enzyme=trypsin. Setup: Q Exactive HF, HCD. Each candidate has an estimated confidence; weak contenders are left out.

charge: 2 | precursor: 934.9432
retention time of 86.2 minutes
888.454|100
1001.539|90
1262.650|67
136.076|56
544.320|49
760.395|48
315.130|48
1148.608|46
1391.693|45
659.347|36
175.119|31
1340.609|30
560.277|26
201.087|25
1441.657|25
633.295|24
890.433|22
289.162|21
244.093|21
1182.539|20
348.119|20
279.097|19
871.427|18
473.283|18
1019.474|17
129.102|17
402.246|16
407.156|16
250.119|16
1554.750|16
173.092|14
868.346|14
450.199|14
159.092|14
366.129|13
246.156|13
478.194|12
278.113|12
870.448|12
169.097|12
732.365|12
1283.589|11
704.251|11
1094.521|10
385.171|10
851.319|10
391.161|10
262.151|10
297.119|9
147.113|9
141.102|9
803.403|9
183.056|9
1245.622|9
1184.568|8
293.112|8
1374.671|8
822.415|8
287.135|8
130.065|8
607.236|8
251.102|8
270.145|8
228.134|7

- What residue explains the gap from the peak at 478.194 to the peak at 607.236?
  The step is 129.042; glutamate (E) has residue mass 129.043 and matches it.

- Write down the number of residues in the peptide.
  Length: 16 residues.

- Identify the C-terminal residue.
  Arginine [R].

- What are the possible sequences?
  AENYENFIQTDAAINR
Conf.: 99%

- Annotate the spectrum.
  immonium Y 136.076, a2 173.092, y1 175.119, b2 201.087, IN internal 228.134, EN internal 244.093, NY-CO internal 250.119, NY internal 278.113, a3 287.135, y2 289.162, YE internal 293.112, b3-H2O 297.119, b3 315.130, ENF internal 391.161, y3 402.246, ENY internal 407.156, a4 450.199, y4 473.283, b4 478.194, y5 544.320, b5 607.236, y6 659.347, b6-NH3 704.251, y7 760.395, b7-NH3 851.319, b7 868.346, y8-H2O 870.448, y8-NH3 871.427, y8 888.454, y9 1001.539, y10 1148.608, y11-NH3 1245.622, y11 1262.650, y12-NH3 1374.671, y12 1391.693, y13 1554.750

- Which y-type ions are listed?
  y1, y2, y3, y4, y5, y6, y7, y8, y9, y10, y11, y12 and y13.